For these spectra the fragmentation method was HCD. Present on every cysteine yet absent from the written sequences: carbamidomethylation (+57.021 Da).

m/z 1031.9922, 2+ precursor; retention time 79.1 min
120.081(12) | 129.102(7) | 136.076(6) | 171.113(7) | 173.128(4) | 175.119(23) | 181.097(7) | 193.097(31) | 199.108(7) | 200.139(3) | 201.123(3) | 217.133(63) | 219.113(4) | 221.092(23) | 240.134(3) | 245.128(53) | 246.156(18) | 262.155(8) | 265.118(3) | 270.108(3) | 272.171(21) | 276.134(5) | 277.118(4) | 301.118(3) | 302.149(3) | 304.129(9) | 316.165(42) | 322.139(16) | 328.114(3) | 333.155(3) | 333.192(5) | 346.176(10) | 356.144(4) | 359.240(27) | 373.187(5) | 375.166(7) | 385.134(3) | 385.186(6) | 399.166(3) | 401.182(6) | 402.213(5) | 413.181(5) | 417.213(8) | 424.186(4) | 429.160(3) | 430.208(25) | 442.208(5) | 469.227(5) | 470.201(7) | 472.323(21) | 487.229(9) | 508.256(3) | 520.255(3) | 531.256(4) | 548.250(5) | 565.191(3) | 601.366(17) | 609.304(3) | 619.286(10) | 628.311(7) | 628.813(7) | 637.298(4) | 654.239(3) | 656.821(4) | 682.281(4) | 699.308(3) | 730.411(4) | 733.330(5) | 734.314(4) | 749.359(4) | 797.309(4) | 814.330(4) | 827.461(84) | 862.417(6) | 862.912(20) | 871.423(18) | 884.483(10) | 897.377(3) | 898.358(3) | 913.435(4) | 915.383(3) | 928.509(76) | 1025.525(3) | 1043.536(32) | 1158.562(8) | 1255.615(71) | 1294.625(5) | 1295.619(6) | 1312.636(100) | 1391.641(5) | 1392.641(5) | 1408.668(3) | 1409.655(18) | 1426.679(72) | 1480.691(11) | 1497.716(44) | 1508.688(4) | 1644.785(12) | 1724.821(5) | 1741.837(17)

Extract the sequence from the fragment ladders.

Given a precursor m/z of 1031.9922 and a charge of 2+, the neutral mass equals 2061.970 Da.

y ladder from the C-terminus, baseline water + proton = 19.018:
y1 175.119: +156.101 = R
y2 246.156: +71.037 = A
y3 359.240: +113.084 = L/I
y4 472.323: +113.083 = L/I
y5 601.366: +129.043 = E
y6 730.411: +129.045 = E
y7 827.461: +97.050 = P
y8 928.509: +101.048 = T
y9 1043.536: +115.027 = D
y10 1158.562: +115.026 = D
y11 1255.615: +97.053 = P
y12 1312.636: +57.021 = G
y13 1426.679: +114.043 = N
y14 1497.716: +71.037 = A
y15 1644.785: +147.069 = F
y16 1741.837: +97.052 = P
The gap from the last y ion to the whole peptide (MH+) is 321.14, which corresponds to a gap, not read here

Series: b; read from: N-terminus; start: a proton (1.007):
b2 221.092: +220.085 = a gap that fits G + Y (order open)
b3 322.139: +101.047 = T
b(n) 637.298: +315.159 = a gap, not read here

That gives <gap 220.085>TPFANGPDDTPEELLAR; these steps do not settle the rest. Mass does not tell L from I, so L stands for either.

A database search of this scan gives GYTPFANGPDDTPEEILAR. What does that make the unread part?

GY weighs 220.085, for the gap of 220.085.
The whole peptide comes to 2061.964 Da, against 2061.970 measured.

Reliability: 0.99
Marked peaks: 120.08 imm. F; 136.08 imm. Y; 171.11 internal TP-CO; 175.12 y1; 181.10 internal TP-H2O; 193.10 a2; 199.11 internal TP; 217.13 internal PF-CO; 219.11 internal FA; 221.09 b2; 245.13 internal PF; 246.16 y2; 265.12 internal YT; 270.11 internal GPD; 304.13 b3-H2O; 316.17 internal PFA; 322.14 b3; 328.11 internal PDD; 333.16 internal FAN; 346.18 internal TPF; 356.14 internal PEE; 359.24 y3; 385.13 internal GPDD; 401.18 b4-H2O; 417.21 internal TPFA; 429.16 internal PDDT; 430.21 internal PFAN; 469.23 internal PEEI; 472.32 y4; 487.23 internal PFANG; 548.25 b5-H2O; 601.37 y5; 609.30 a6; 619.29 b6-H2O; 628.31 y11++; 628.81 y11++ 13C; 637.30 b6; 656.82 y12++; 730.41 y6; 733.33 b7-H2O; 734.31 b7-NH3; 749.36 y14++; 827.46 y7; 862.42 y16-H2O++; 862.91 y16-NH3++; 871.42 y16++; 913.44 y17-NH3++; 928.51 y8; 1025.53 y9-H2O; 1043.54 y9; 1158.56 y10; 1255.62 y11; 1294.63 y12-H2O; 1295.62 y12-NH3; 1312.64 y12; 1408.67 y13-H2O; 1409.66 y13-NH3; 1426.68 y13; 1480.69 y14-NH3; 1497.72 y14; 1644.79 y15; 1724.82 y16-NH3; 1741.84 y16